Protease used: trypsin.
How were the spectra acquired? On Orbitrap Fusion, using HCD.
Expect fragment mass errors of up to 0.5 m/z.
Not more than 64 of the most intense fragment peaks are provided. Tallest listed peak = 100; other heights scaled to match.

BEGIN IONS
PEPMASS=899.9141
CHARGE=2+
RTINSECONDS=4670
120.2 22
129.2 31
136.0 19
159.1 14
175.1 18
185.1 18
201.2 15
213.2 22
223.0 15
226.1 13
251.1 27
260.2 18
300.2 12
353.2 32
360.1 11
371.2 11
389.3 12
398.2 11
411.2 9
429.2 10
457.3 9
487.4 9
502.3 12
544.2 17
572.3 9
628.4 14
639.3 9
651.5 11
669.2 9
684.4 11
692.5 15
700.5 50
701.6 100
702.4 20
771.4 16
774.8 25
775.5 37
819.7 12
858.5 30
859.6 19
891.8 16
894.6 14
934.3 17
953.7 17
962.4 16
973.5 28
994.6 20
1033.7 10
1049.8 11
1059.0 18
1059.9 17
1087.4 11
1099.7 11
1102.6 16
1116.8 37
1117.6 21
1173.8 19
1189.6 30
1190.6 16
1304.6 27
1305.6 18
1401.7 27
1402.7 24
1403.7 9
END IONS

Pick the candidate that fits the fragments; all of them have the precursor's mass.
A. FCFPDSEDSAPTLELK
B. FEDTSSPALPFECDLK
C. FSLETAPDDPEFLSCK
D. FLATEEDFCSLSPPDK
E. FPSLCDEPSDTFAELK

A, peptide FCFPDSEDSAPTLELK. Matched b and y ion counts: 17 for A, 1 for B, 0 for C, 1 for D and 2 for E.

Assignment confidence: 0.99
Marked peaks: y13²⁺ 701.6, y6 700.5, y1-H2O 129.2, y11 1189.6, y8 858.5, y9 973.5, b2 251.1, y12 1304.6, y13 1401.7, y13+i 1402.7, y8+i 859.6, y12+i 1305.6, y2 260.2, y11+i 1190.6, y10 1102.6, y7 771.4, a2 223.0, y3 389.3, y4 502.3, y3-H2O 371.2, b3 398.2, y9²⁺ 487.4, a6 669.2